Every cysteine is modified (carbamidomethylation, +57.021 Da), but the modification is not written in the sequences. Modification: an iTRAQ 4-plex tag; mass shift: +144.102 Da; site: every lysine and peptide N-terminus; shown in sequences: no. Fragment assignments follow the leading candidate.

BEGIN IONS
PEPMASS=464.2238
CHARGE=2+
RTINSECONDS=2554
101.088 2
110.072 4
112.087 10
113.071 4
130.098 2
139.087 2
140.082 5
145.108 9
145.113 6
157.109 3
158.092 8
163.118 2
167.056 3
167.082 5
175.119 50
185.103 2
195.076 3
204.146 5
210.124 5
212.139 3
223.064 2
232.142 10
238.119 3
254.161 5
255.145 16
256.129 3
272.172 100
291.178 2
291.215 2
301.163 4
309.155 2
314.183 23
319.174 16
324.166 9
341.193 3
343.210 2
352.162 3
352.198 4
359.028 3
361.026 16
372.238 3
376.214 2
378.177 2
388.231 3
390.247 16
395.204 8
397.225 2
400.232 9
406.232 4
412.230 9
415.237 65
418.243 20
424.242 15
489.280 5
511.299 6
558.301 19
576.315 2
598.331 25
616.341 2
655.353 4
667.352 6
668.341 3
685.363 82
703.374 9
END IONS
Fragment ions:
175.119 → y1 +R
272.172 → y2 +P
232.142 → b1 +S
319.174 → b2 +S
418.243 → b3 +V
489.280 → b4 +A
157.109 → y1-H2O
158.092 → y1-NH3
254.161 → y2-H2O
255.145 → y2-NH3
341.193 → y3-H3PO4
412.230 → y4-H3PO4
511.299 → y5-H3PO4
598.331 → y6-H3PO4
301.163 → b2-H2O
400.232 → b3-H2O
558.301 → b5-H3PO4
655.353 → b6-H3PO4
204.146 → a1
291.178 → a2
390.247 → a3
415.237 → parent-H3PO4++
112.087 → immonium R-NH3
145.108 → tag ion
Top hit: SSVAS[Phospho]PR (confidence 0.99)
Elemental formula: C32[13C]3H63N11[15N]O15P
Error: -1.5 ppm
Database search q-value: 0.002
Taxon: Mus musculus
Measured neutral mass: 926.433 Da
Order taken from the database: none

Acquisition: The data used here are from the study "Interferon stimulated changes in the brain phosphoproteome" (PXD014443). The sample under study is from Mus musculus. The protease used was trypsin. Spectrometer: Q Exactive.